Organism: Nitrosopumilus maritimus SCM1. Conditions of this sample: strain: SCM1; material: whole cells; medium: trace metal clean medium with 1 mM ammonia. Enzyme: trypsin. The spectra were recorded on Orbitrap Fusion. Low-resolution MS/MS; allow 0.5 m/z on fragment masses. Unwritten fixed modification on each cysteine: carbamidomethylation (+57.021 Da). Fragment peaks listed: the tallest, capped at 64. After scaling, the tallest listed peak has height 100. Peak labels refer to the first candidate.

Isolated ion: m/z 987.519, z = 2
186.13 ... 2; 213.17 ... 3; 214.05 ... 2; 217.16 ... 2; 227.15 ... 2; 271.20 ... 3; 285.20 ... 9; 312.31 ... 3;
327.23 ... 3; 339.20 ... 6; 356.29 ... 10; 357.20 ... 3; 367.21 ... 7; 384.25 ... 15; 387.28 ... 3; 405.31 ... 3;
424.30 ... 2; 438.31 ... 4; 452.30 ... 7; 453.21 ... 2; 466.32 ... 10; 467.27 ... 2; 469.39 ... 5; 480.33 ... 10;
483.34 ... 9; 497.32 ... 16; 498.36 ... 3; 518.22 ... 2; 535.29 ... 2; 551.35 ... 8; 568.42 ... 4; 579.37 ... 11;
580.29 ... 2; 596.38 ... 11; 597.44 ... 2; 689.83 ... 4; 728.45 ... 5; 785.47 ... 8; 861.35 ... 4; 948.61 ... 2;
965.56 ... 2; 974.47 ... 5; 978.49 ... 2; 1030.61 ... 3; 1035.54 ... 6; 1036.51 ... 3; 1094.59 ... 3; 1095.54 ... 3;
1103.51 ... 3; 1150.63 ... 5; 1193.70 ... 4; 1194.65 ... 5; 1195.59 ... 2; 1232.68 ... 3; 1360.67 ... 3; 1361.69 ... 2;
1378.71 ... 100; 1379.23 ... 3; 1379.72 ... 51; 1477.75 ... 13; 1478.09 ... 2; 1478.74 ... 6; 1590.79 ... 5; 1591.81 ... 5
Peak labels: 405.31 = y3+ +EEK; 728.45 = y6+ +PLI; 785.47 = y7+ +G; 948.61 = y8+ +Y; 1035.54 = y9+ +S; 1150.63 = y10+ +D; 1378.71 = y12+ +PM; 689.83 = y12++; 1477.75 = y13+ +V; 1590.79 = y14+ +L; 285.20 = b3+ +LGN; 384.25 = b4+ +V; 497.32 = b5+ +L; 596.38 = b6+ +V; 387.28 = y3-H2O+; 1360.67 = y12-H2O+; 367.21 = b4-NH3+; 480.33 = b5-NH3+; 579.37 = b6-NH3+; 356.29 = a4+; 469.39 = a5+; 568.42 = a6+; 498.36 = b5+ isotope; 580.29 = b6-NH3+ isotope; 597.44 = b6+ isotope; 1036.51 = y9+ isotope; 1591.81 = y14+ isotope
Best candidate: LGNVLVPMDSYGPLIEEK [0.99]
Modified residues: none
Formula: C89H144N20O28S
Calculated mass: 1973.0180 Da
Intensity explained: 60%
Backbone bonds with an ion: 10 of 17
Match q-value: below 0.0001
Measured neutral mass: 1973.023 Da